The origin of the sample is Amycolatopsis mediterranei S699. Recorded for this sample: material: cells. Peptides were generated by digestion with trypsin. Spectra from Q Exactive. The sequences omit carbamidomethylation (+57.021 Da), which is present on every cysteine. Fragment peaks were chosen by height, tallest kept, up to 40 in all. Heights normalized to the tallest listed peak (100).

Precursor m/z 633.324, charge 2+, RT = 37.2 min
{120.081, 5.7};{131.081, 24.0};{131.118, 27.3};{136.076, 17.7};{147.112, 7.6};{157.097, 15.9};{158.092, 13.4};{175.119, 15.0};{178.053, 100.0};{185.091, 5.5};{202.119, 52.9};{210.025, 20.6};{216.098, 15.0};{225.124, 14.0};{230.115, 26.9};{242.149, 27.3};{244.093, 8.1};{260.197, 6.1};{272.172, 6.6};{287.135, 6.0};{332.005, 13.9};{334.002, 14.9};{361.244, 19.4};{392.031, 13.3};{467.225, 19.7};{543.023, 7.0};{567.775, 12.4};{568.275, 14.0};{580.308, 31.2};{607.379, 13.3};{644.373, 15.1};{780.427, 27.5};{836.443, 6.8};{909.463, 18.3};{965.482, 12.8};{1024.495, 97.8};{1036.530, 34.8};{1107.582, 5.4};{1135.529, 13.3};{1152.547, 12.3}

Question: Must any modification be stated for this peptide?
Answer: No modification to report.

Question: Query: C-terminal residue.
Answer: The residue is arginine (R).

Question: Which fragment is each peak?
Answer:
  175.119 y1 +R
  467.225 y3 +YE
  580.308 y4 +L
  780.427 y6 +SI
  909.463 y7 +E
  1024.495 y8 +D
  1152.547 y9 +Q
  242.149 b2 +IQ
  158.092 y1-NH3
  287.135 y2-NH3
  1135.529 y9-NH3
  567.775 y9-H2O++
  225.124 b2-NH3
  216.098 internal-QD-CO
  244.093 internal-QD
  136.076 imm Y
  568.275 y9-H2O++ isotope

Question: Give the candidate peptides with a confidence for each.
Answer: IQDESILYER
Confidence in the match: almost certain, 99%

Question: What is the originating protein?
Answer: Fused isobutyryl-CoA mutase (icmF, A0A9R0NUS2), residues 965 to 974.

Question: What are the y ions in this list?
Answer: y1, y3, y4, y6, y7, y8 and y9.